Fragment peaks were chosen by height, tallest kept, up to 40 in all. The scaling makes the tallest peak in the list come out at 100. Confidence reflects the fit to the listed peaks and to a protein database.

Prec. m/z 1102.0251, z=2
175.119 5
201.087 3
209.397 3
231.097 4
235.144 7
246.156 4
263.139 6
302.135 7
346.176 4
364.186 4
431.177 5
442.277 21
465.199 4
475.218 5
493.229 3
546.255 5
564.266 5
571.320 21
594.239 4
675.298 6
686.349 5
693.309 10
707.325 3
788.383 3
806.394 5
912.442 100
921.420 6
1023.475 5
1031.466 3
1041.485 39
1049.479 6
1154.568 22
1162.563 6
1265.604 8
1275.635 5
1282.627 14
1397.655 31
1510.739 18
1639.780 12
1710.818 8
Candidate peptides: {"VYTEAELDQLEPEDEPVAR": "very high"}
Modified residues: none
Molecular formula: C95H147N23O37
Calculated mass: 2202.0328 Da
Explained intensity: 97%
From protein: Ycf66-like protein (slr0503, Q55823)
Position in protein: 109-127
Organism: Synechocystis sp.
Neutral mass: 2202.036 Da
Order not shown by the fragments: V1-Y2, P12-E13, P16-V17
Labelled peaks:
175.119 5 y_1
201.087 3 int. EA
209.397 3 unknown
231.097 4 int. TE
235.144 7 a_2
246.156 4 y_2
263.139 6 b_2
302.135 7 int. TEA
346.176 4 b_3-H2O
364.186 4 b_3
431.177 5 int. TEAE
442.277 21 y_4
465.199 4 int. YTEA
475.218 5 b_4-H2O
493.229 3 b_4
546.255 5 b_5-H2O
564.266 5 b_5
571.320 21 y_5
594.239 4 unknown
675.298 6 b_6-H2O
686.349 5 y_6
693.309 10 b_6
707.325 3 unknown
788.383 3 b_7-H2O
806.394 5 b_7
912.442 100 y_8
921.420 6 b_8
1023.475 5 y_9-H2O
1031.466 3 b_9-H2O
1041.485 39 y_9
1049.479 6 b_9
1154.568 22 y_10
1162.563 6 b_10
1265.604 8 y_11-NH3
1275.635 5 unknown
1282.627 14 y_11
1397.655 31 y_12
1510.739 18 y_13
1639.780 12 y_14
1710.818 8 y_15

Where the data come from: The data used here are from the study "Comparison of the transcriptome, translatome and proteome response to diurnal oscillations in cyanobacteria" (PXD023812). The sample derives from Synechocystis sp. PCC 6803 substr. GT-I. Proteins were cut into peptides with trypsin. Recorded with HCD fragmentation (instrument: Q Exactive HF).